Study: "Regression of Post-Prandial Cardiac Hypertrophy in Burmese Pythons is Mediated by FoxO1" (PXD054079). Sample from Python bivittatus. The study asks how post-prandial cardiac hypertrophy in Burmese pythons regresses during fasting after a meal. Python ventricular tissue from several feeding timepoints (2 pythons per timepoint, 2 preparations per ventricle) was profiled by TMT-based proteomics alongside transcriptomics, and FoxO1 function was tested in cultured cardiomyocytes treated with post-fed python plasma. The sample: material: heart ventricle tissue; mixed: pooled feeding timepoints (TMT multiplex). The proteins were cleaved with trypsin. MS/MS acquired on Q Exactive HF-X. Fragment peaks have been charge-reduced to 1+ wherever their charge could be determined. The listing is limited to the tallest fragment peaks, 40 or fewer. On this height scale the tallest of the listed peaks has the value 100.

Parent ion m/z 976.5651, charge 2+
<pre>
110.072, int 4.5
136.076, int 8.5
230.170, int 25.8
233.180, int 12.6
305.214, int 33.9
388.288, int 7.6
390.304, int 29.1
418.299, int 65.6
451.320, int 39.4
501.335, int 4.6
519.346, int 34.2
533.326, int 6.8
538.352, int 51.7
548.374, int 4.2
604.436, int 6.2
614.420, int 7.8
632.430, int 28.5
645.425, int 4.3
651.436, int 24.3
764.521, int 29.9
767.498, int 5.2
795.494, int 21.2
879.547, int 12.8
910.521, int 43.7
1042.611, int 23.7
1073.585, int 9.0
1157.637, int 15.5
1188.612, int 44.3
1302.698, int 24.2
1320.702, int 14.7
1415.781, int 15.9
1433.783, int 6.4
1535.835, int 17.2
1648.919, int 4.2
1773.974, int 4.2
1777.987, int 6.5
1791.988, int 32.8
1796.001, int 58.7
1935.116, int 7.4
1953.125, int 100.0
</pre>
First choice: [TMTpro]-ITLYDYDLLSK[TMTpro]
Assignment confidence: 99%
Also possible: none found
Molecular formula: C79[13C]14H148N14[15N]4O26
Calculated monoisotopic mass: 1951.1163 Da
Error: -0.3 ppm
Bonds covered: 10 of 10
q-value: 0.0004
From protein: Dysferlin (DYSF, A0A9F2N8G5)
Protein's organism: Python bivittatus
Fragment assignments:
<pre>
110.072, int 4.5 (unknown)
136.076, int 8.5 (imm Y)
230.170, int 25.8 (unknown)
233.180, int 12.6 (unknown)
305.214, int 33.9 (whole tag)
388.288, int 7.6 (unknown)
390.304, int 29.1 (a1)
418.299, int 65.6 (b1)
451.320, int 39.4 (y1)
501.335, int 4.6 (b2-18)
519.346, int 34.2 (b2)
533.326, int 6.8 (unknown)
538.352, int 51.7 (y2)
548.374, int 4.2 (unknown)
604.436, int 6.2 (a3)
614.420, int 7.8 (b3-18)
632.430, int 28.5 (b3)
645.425, int 4.3 (unknown)
651.436, int 24.3 (y3)
764.521, int 29.9 (y4)
767.498, int 5.2 (a4)
795.494, int 21.2 (b4)
879.547, int 12.8 (y5)
910.521, int 43.7 (b5)
1042.611, int 23.7 (y6)
1073.585, int 9.0 (b6)
1157.637, int 15.5 (y7)
1188.612, int 44.3 (b7)
1302.698, int 24.2 (y8-18)
1320.702, int 14.7 (y8)
1415.781, int 15.9 (y9-18)
1433.783, int 6.4 (y9)
1535.835, int 17.2 (unknown)
1648.919, int 4.2 (unknown)
1773.974, int 4.2 (unknown)
1777.987, int 6.5 (unknown)
1791.988, int 32.8 (unknown)
1796.001, int 58.7 (unknown)
1935.116, int 7.4 (unknown)
1953.125, int 100.0 (unknown)
</pre>